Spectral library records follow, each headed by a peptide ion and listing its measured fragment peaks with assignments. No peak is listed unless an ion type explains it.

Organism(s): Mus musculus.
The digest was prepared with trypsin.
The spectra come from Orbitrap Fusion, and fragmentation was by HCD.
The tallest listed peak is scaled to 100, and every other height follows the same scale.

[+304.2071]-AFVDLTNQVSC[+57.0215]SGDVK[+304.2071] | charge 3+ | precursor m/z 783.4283
451.322 100 y1+
523.324 21 b2+
550.392 32 y2+
622.391 29 b3+
722.440 28 y4+
737.418 95 b4+
809.470 23 y5+
850.503 45 b5+
951.550 31 b6+
1056.536 37 y7+
Posterior probability: 90%

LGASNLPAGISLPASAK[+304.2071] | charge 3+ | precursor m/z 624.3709
141.103 38 internal PA-CO
169.098 46 internal PA
171.113 9 b2+
226.119 19 internal PAG
238.119 13 internal PAS-H2O
242.150 8 b3+
256.130 17 internal PAS
305.216 10 tag ion
339.203 15 internal LPAG
380.239 13 y5-H2O++
389.245 34 y5++
426.199 13 b5-NH3+
426.236 13 internal PAGIS
443.226 15 b5+
451.322 100 y1+
522.359 43 y2+
539.284 20 b6-NH3+
556.310 22 b6+
609.391 87 y3+
680.428 48 y4+
777.481 87 y5+
781.421 19 b9+
963.525 13 b11-H2O+
981.538 8 b11+
Posterior probability: 99%

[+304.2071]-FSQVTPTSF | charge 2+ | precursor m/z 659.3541
120.081 22 Imm-F
166.086 19 y1+
171.113 32 internal TP-CO
181.097 20 internal TP-H2O
189.087 12 internal TS
199.108 42 internal TP
235.108 11 y2-H2O+
253.119 35 y2+
305.216 18 tag ion
424.290 10 a1+
451.220 27 y4+
452.284 27 b1+
539.317 17 b2+
639.380 15 a3+
649.366 11 b3-H2O+
667.376 100 b3+
738.451 19 a4+
766.444 63 b4+
839.496 11 a5+
849.484 11 b5-H2O+
867.491 58 b5+
Posterior probability: 99%

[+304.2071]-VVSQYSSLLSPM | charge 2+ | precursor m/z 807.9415
136.076 37 Imm-Y
157.098 9 internal SP-CO
185.093 11 internal SP
201.124 6 internal SL
247.112 100 y2+
334.144 18 y3+
376.289 7 a1+
404.285 29 b1+
503.354 34 b2+
590.386 14 b3+
690.448 5 a4+
700.432 10 b4-H2O+
718.444 80 b4+
853.514 4 a5+
881.507 24 b5+
950.531 7 b6-H2O+
968.537 16 b6+
1037.561 46 b7-H2O+
1055.572 28 b7+
1140.659 5 a8+
1150.645 15 b8-H2O+
1168.655 16 b8+
1281.737 12 b9+
1368.779 4 b10+
Posterior probability: 99%

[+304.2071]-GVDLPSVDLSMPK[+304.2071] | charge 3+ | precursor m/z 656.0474
104.053 4 Imm-M
157.098 4 internal PS-CO
167.082 12 internal PS-H2O
185.093 10 internal PS
201.124 7 internal LS
229.119 4 internal DL
274.691 21 y2++
305.216 6 tag ion
399.189 33 internal PSVD
451.322 26 y1+
461.306 8 b2+
548.375 100 y2+
576.334 68 b3+
661.425 5 a4+
679.415 7 y3+
689.417 95 b4+
766.446 8 y4+
855.491 22 b6-H2O+
873.502 16 b6+
972.575 5 b7+
1087.597 18 b8+
1269.702 7 b10-H2O+
Posterior probability: 99%